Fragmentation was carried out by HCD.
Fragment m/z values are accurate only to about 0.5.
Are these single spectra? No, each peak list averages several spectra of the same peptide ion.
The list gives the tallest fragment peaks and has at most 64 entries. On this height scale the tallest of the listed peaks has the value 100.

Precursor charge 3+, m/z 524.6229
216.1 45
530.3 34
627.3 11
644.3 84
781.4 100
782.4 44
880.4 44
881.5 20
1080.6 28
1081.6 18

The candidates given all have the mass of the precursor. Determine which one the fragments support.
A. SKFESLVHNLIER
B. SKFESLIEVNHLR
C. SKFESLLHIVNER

A; SKFESLVHNLIER. Count of matched b and y ions: 6 for A, 3 for B and 3 for C.

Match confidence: near certain
Matched peaks: b2 at 216.1 | y4 at 530.3 | y5-NH3 at 627.3 | y5 at 644.3 | y6 at 781.4 | y6 13C at 782.4 | y7 at 880.4 | y7 13C at 881.5 | y9 at 1080.6 | y9 13C at 1081.6